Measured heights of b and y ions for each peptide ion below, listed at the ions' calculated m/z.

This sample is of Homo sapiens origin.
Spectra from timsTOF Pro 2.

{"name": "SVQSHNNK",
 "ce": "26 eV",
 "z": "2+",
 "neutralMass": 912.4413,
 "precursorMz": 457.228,
 "peaks": [[315.166, 7, "b3"], [539.257, 6, "b5"], [599.290, 100, "y5"], [727.348, 73, "y6"], [826.417, 3, "y7"]]}

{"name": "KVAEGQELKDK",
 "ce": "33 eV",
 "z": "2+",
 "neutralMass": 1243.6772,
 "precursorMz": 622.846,
 "peaks": [[390.235, 81, "y3"], [742.373, 89, "b7"], [817.441, 74, "y7"], [855.457, 63, "b8"], [1017.521, 20, "y9"], [1098.579, 100, "b10"], [1116.589, 59, "y10"]]}

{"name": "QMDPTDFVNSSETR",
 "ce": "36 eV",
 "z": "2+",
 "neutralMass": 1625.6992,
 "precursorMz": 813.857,
 "peaks": [[260.106, 45, "b2"], [276.167, 55, "y2"], [375.133, 22, "b3"], [405.209, 23, "y3"], [472.186, 35, "b4"], [492.241, 41, "y4"], [573.234, 44, "b5"], [579.273, 53, "y5"], [688.261, 20, "b6"], [693.316, 58, "y6"], [792.385, 100, "y7"], [835.329, 24, "b7"], [934.398, 31, "b8"], [939.453, 23, "y8"], [1048.440, 17, "b9"], [1054.480, 31, "y9"], [1155.528, 36, "y10"], [1252.580, 45, "y11"], [1367.607, 29, "y12"]]}

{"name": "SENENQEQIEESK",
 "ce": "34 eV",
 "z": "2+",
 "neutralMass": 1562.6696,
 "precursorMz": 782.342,
 "peaks": [[234.145, 15, "y2"], [331.125, 30, "b3"], [363.187, 42, "y3"], [460.167, 64, "b4"], [492.230, 100, "y4"], [574.210, 30, "b5"], [605.314, 14, "y5"], [702.269, 38, "b6"], [733.373, 29, "y6"], [831.312, 21, "b7"], [862.415, 26, "y7"], [959.370, 70, "b8"], [990.474, 33, "y8"], [1072.454, 14, "b9"], [1104.517, 33, "y9"], [1201.497, 6, "b10"], [1233.559, 12, "y10"], [1330.539, 24, "b11"], [1347.602, 20, "y11"]]}

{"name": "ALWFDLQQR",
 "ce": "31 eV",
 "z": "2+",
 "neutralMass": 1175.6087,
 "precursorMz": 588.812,
 "peaks": [[303.178, 17, "y2"], [371.208, 29, "b3"], [431.236, 27, "y3"], [518.276, 21, "b4"], [544.320, 49, "y4"], [633.303, 7, "b5"], [659.347, 82, "y5"], [746.387, 9, "b6"], [806.416, 100, "y6"], [874.446, 19, "b7"], [992.495, 36, "y7"], [1002.504, 14, "b8"], [1105.579, 23, "y8"]]}

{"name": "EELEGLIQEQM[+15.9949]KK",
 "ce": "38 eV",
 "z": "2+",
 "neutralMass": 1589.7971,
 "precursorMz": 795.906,
 "peaks": [[259.092, 63, "b2"], [372.177, 69, "b3"], [501.219, 65, "b4"], [558.241, 85, "b5"], [671.325, 55, "b6"], [679.344, 57, "y5"], [784.409, 100, "b7"], [807.403, 10, "y6"], [920.487, 54, "y7"], [1090.593, 39, "y9"], [1219.635, 31, "y10"], [1332.719, 39, "y11"]]}

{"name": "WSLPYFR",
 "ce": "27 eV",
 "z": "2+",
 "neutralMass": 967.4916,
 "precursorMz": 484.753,
 "peaks": [[274.119, 22, "b2"], [322.187, 34, "y2"], [387.203, 9, "b3"], [485.251, 17, "y3"], [582.303, 100, "y4"], [695.388, 14, "y5"], [782.420, 73, "y6"]]}

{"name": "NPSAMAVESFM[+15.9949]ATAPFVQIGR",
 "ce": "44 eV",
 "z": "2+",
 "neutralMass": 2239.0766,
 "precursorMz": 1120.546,
 "peaks": [[232.140, 78, "y2"], [473.283, 48, "y4"], [572.352, 21, "y5"], [671.318, 74, "b7"], [816.473, 34, "y7"], [887.510, 100, "y8"], [988.557, 29, "y9"], [1034.461, 42, "b10"], [1059.595, 8, "y10"]]}